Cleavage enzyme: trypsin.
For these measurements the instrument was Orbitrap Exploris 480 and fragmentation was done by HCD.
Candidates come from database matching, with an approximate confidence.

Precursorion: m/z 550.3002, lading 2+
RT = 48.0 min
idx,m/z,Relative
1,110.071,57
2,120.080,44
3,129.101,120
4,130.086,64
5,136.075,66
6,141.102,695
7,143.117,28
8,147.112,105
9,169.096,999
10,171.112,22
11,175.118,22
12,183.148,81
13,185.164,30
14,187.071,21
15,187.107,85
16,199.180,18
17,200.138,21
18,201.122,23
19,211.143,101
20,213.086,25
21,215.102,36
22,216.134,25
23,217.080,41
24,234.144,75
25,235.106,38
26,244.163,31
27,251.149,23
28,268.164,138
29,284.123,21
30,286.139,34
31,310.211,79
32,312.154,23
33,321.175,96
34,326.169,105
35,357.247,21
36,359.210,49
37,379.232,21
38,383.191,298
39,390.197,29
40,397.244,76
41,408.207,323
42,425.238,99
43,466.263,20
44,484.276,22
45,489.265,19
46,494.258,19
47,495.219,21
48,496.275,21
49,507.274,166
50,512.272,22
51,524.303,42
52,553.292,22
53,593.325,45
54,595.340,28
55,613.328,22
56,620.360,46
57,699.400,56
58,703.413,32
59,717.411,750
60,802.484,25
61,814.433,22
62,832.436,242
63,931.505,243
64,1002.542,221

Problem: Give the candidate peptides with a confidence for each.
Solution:
1. PAVDPLVSSSK (prob. 99%)

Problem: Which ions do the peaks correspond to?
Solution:
  147.112 y1
  234.144 y2
  321.175 y3
  408.207 y4
  507.274 y5
  620.360 y6
  717.411 y7
  359.210 y7 2+
  832.436 y8
  931.505 y9
  1002.542 y10
  169.096 b2
  268.164 b3
  383.191 b4
  593.325 b6
  129.101 y1-H2O
  130.086 y1-NH3
  216.134 y2-H2O
  390.197 y4-H2O
  489.265 y5-H2O
  699.400 y7-H2O
  814.433 y8-H2O
  141.102 a2
  143.117 int AV-CO
  171.112 int AV
  183.148 int PL-CO
  187.107 int VS
  211.143 int PL
  213.086 int DP
  215.102 int VD
  286.139 int AVD
  310.211 int PLV
  312.154 int VDP
  326.169 int DPL
  397.244 int PLVS
  425.238 int VDPL
  484.276 int PLVSS